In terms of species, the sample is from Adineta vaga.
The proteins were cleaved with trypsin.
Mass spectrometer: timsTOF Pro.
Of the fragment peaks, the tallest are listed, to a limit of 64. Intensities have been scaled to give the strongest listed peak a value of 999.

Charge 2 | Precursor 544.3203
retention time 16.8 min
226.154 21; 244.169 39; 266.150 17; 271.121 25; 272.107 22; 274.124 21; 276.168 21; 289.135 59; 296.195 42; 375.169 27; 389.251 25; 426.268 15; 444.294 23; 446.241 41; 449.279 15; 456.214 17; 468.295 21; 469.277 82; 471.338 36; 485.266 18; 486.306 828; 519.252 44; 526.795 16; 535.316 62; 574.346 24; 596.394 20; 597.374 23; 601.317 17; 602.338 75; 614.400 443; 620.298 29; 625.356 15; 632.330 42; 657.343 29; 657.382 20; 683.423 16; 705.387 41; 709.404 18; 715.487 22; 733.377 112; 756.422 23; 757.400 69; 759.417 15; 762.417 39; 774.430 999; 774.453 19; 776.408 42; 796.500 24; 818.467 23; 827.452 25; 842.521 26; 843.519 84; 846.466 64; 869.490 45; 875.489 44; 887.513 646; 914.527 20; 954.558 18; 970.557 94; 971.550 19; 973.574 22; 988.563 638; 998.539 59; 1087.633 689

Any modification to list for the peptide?
Yes, record carbamidomethylation on C4.

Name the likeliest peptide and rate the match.
VTLC[Carbamidomethyl]KPITR
Confidence: 0.99

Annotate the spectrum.
226.15 → internal KP
274.12 → internal LC[Carbamidomethyl]
276.17 → y2
289.14 → internal C[Carbamidomethyl]K
296.20 → b3-H2O
375.17 → internal TLC[Carbamidomethyl]
389.25 → y3
468.30 → y4-H2O
469.28 → y4-NH3
486.31 → y4
535.32 → precursor-H2O²⁺
596.39 → y5-H2O
597.37 → y5-NH3
602.34 → b5
614.40 → y5
756.42 → y6-H2O
757.40 → y6-NH3
774.43 → y6
887.51 → y7
970.56 → y8-H2O
988.56 → y8
1087.63 → precursor